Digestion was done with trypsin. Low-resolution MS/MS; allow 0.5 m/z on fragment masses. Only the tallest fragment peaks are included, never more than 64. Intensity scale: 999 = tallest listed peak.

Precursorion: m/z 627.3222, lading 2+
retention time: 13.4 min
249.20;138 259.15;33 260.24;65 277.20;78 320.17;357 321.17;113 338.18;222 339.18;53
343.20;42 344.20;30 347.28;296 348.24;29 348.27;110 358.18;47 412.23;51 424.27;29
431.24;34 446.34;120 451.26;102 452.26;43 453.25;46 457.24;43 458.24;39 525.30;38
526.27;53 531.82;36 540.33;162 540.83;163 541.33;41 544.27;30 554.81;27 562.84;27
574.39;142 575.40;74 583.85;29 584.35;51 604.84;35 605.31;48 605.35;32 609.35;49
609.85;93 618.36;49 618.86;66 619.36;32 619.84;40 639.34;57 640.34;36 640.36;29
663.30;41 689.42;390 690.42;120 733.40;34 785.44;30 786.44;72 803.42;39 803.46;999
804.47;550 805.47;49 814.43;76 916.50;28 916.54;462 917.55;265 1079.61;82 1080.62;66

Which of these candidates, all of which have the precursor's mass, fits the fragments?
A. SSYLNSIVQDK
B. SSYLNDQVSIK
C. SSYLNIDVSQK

Option B: SSYLNDQVSIK. In terms of matched b and y ions, the counts are 8 for A, 12 for B and 8 for C.

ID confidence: 99%
Labelled peaks:
260.24 → y2
347.28 → y3
446.34 → y4
574.39 → y5
689.42 → y6
803.46 → y7
916.54 → y8
1079.61 → y9
540.33 → y9++
583.85 → y10++
338.18 → b3
451.26 → b4
785.44 → y7-H2O
786.44 → y7-NH3
320.17 → b3-H2O
663.30 → b6-NH3
618.36 → p-H2O++
452.26 → b4 isotope
690.42 → y6 isotope
804.47 → y7 isotope
917.55 → y8 isotope
1080.62 → y9 isotope